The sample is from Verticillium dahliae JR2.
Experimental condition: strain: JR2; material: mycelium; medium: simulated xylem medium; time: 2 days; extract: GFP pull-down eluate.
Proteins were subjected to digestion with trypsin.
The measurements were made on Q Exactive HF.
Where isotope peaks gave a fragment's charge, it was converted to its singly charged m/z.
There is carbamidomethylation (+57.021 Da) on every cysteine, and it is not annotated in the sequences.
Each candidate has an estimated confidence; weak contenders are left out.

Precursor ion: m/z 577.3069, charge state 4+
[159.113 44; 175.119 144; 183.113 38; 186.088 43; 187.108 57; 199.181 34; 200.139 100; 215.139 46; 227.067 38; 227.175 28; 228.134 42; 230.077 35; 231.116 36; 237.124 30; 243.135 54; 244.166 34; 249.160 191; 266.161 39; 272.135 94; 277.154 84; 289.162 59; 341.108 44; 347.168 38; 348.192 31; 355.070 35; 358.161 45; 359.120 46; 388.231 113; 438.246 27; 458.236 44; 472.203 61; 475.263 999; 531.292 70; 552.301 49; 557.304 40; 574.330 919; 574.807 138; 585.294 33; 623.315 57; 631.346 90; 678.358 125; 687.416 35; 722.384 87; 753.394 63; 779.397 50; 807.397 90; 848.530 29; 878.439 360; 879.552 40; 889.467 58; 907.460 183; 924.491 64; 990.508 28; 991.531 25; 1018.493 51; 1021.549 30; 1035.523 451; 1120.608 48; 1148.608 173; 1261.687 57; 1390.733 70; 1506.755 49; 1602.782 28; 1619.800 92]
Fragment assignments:
y1: 175.119
y2: 289.162
y3: 388.231
y4: 475.263
y5: 574.330
y6: 687.416
b2: 266.161
b5: 623.315
b6: 722.384
b7: 779.397
b8: 907.460
b9: 1035.523
b10: 1148.608
b10(2+): 574.807
b11: 1261.687
b11(2+): 631.346
b12: 1390.733
b14: 1619.800
y2-17: 272.135
y4-17: 458.236
y5-17: 557.304
b9-17: 1018.493
b14-17: 1602.782
a10: 1120.608
VS-28 internal: 159.113
GQ internal: 186.088
VS internal: 187.108
II-28 internal: 199.181
NI-28 internal: 200.139
LE-28 internal: 215.139
II internal: 227.175
NI internal: 228.134
DN internal: 230.077
LE internal: 243.135
EDN-18 internal: 341.108
LED internal: 358.161
EDN internal: 359.120
IEDN internal: 472.203
Likeliest peptide: KHLEDVGQQIIEDNIVSVNR (99%)
Mods: none; Theoretical neutral mass: 2305.2026 Da; Precursor error: -1.8 ppm; Share of listed intensity explained: 74%; Measured neutral mass: 2305.198 Da; Order not fixed by the main ion series: K1-H2, L3-D5, D13-N14